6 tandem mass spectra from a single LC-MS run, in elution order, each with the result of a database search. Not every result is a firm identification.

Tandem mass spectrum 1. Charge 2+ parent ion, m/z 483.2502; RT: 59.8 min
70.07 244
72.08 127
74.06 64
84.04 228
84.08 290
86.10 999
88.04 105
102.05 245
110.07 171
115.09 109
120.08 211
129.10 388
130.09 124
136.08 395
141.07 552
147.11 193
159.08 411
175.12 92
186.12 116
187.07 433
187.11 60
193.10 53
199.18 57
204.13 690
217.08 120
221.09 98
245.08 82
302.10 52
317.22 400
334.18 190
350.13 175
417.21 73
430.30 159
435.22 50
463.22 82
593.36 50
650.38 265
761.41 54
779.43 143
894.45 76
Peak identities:
imm E-H2O 84.04
imm K-NH3 84.08
imm L/I 86.10
imm D 88.04
imm E 102.05
y1-H2O 129.10
y1-NH3 130.09
imm Y 136.08
y1 147.11
a2 159.08
y2-H2O 186.12
b2 187.07
y2-NH3 187.11
internal GY-CO 193.10
y2 204.13
internal DE-CO 217.08
internal GY 221.09
internal DE 245.08
internal DEG 302.10
y3 317.22
internal GYL 334.18
internal EGY 350.13
y4 430.30
internal EGYL 463.22
y5 593.36
y6 650.38
y7-H2O 761.41
y7 779.43
y8 894.45
Peptide call: ADEGYLIGK
Posterior probability: 0.99
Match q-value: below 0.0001; Protein: pyruvate carboxylase (MEDL_25754, A0A8S3RTJ0); Organism: Mytilus edulis

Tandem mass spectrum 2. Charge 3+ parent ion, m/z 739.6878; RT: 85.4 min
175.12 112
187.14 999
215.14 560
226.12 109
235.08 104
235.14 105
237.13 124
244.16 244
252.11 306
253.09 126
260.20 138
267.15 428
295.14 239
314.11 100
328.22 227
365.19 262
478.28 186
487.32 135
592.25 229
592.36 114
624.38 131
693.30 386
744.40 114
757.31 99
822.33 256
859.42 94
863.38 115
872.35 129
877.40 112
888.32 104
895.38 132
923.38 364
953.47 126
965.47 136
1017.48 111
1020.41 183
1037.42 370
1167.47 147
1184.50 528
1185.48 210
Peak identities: nothing assigned
Peptide call: not identified

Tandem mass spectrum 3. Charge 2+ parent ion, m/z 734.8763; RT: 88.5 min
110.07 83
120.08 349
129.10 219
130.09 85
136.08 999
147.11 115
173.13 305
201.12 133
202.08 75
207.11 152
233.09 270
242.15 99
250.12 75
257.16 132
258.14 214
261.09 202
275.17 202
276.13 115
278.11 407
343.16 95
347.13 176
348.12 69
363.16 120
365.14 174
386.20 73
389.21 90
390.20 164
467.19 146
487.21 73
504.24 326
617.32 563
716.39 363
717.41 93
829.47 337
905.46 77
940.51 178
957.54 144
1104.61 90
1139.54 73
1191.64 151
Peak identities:
imm F 120.08
y1-H2O 129.10
y1-NH3 130.09
imm Y 136.08
y1 147.11
internal NS 202.08
internal QL 242.15
a2 250.12
y2-H2O 257.16
y2-NH3 258.14
b2-NH3 261.09
y2 275.17
internal FQ 276.13
b2 278.11
internal LND 343.16
b3-H2O 347.13
b3-NH3 348.12
internal SFQ 363.16
b3 365.14
internal FQL 389.21
y3 390.20
y4-NH3 487.21
y4 504.24
y5 617.32
y6 716.39
y7 829.47
y8-NH3 940.51
y8 957.54
y9 1104.61
y10 1191.64
Peptide call: YNSFQLVLNDQK
Posterior probability: 0.99
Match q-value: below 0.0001; Protein: Calcium uniporter protein (MEDL_48764, A0A8S3TRA9); Organism: Mytilus edulis

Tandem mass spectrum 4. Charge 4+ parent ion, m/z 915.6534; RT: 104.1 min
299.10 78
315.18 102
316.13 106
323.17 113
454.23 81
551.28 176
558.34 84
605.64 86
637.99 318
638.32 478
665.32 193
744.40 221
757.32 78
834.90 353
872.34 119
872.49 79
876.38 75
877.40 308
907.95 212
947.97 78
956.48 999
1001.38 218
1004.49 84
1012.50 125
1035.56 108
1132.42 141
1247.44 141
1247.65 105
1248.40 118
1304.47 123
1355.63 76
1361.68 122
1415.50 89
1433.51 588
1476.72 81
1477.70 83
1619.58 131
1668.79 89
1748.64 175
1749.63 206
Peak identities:
internal WK 315.18
internal EW 316.13
b3-H2O 323.17
internal PQID 454.23
internal PPQID 551.28
y4 558.34
y15³⁺ 605.64
y16³⁺ 637.99
y16³⁺ isotope 638.32
internal PPQIDN 665.32
y6 744.40
b6 757.32
b7 872.34
y7 872.49
y15²⁺ 907.95
y16-NH3²⁺ 947.97
y16²⁺ 956.48
b8 1001.38
y17-NH3²⁺ 1012.50
y8 1035.56
b9 1132.42
b10 1247.44
y10 1247.65
b11 1304.47
y11 1361.68
b12-H2O 1415.50
b12 1433.51
y12 1476.72
b13 1619.58
b14 1748.64
b14 isotope 1749.63
Peptide call: KPDDWDDEMDGEWEPPQIDNPDYKGEWKPK
Posterior probability: 0.99
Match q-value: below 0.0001; Protein: Calreticulin (MEDL_18512, A0A8S3R7D4); Organism: Mytilus edulis

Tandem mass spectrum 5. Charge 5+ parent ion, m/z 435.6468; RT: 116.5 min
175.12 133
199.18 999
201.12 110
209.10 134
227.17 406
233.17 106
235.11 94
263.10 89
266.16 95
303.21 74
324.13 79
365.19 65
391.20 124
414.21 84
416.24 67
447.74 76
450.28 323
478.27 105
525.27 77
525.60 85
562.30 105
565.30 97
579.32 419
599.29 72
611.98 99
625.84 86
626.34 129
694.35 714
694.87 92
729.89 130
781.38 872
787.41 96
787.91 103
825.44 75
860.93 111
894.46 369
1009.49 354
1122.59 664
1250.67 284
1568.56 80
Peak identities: nothing assigned
Peptide call: not identified

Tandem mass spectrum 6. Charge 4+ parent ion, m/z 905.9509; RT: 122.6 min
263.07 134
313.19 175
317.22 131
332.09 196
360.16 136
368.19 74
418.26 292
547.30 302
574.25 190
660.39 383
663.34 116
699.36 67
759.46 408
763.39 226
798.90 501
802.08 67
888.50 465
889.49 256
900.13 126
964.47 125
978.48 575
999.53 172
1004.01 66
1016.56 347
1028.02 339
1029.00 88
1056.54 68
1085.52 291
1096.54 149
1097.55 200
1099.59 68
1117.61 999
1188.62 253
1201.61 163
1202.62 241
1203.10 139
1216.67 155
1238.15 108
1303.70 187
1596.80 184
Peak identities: nothing assigned
Peptide call: no confident match
Seems to contain ions of: GPVNTDKYLSIHAEAPDFVDM(+15.99)SVTQEVLETGIK (4+), giving y3 317.22, b4 368.19, y4 418.26, y5 547.30, y6 660.39, y7 759.46, y8 888.50, y9 1016.56, y10 1117.61, b11 1188.62, y12 1303.70, b15 1596.80

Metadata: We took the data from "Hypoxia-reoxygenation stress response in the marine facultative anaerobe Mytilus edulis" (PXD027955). Sample organism: Mytilus edulis. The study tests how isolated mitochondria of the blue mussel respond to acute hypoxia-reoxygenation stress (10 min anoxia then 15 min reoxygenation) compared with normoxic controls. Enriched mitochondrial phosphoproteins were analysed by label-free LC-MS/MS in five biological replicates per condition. Protein cleavage by trypsin. Instrument: Q Exactive.